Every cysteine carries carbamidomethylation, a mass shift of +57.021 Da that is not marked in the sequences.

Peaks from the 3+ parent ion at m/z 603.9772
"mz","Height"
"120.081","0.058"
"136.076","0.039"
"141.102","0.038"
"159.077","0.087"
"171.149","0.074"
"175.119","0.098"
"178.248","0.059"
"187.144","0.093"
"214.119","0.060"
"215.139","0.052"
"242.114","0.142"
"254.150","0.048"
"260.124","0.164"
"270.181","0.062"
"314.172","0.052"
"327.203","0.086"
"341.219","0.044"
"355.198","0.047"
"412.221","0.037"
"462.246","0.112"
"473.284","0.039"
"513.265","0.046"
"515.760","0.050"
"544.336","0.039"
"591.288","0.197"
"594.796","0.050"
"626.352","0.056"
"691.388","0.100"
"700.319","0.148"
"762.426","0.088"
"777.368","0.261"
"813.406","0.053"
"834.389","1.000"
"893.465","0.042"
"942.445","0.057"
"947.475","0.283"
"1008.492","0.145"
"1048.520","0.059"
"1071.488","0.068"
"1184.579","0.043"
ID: PASGTVIIEELGAEHMR
Conf.: 90%
Bond coverage: 7 of 16 | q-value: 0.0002 | Measured neutral mass: 1808.910 Da
Peak annotations:
* 141.10 = a2
* 175.12 = y1
* 513.27 = b6
* 626.35 = b7
* 700.32 = y6
* 813.41 = y7
* 942.45 = y8
* 1071.49 = y9
* 1184.58 = y10

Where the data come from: The sample under study is from Moorella thermoacetica ATCC 39073. Proteomics of the Moorella thermoacetica-CdS photosynthetic biohybrid system, aiming to clarify electron transport, CO2 fixation and energy production. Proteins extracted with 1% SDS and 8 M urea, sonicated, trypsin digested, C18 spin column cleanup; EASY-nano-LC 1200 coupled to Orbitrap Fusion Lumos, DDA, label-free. Experimental condition: strain: ATCC 39073. Digestion: trypsin. Spectra from Orbitrap Fusion Lumos, fragmentation method HCD.